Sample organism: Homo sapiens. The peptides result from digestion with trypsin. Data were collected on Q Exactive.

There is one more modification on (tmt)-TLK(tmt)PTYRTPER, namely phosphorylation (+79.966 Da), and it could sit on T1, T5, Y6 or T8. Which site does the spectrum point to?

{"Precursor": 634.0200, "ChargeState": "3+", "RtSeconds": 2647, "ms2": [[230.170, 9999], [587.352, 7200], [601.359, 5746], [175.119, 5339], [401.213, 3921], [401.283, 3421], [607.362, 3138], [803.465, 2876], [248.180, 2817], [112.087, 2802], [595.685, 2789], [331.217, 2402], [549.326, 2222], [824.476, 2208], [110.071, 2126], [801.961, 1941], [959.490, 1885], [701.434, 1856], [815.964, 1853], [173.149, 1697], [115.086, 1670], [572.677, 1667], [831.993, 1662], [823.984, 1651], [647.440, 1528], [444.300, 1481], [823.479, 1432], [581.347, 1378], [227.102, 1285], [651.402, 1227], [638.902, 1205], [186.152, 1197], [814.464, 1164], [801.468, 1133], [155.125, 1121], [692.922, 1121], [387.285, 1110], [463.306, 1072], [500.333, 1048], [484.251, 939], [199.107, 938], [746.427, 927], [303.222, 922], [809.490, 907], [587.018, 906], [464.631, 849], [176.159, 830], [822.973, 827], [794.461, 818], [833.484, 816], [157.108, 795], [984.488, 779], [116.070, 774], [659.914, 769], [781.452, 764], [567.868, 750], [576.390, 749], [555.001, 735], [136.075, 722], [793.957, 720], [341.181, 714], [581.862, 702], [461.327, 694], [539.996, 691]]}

Ion(s) b6^2 at 581.862 and b7^2 at 659.914: match for T8, no match for Y6. b5^2 at 500.333, b6^2 at 581.862 and b7^2 at 659.914 will fit T8 but will not fit T5. b1 at 331.217, b3^2 at 401.283 and b2 at 444.300 can be matched with the modification on T8, but not with it on T1. It sits on T8: (tmt)-TLK(tmt)PTYRT(ph)PER.

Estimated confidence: high, 99%
Annotated peaks: imm R-NH3 = 112.087, imm Y = 136.075, y1-H2O = 157.108, y1 = 175.119, tag ion = 230.170, a1 = 303.222, b1 = 331.217, y3 = 401.213, b3^2 = 401.283, b2 = 444.300, y4-H3PO4 = 484.251, b5^2 = 500.333, b6^2 = 581.862, precursor-H3PO4^3 = 601.359, b7-NH3^2 = 651.402, b7^2 = 659.914, b8-H3PO4^2 = 701.434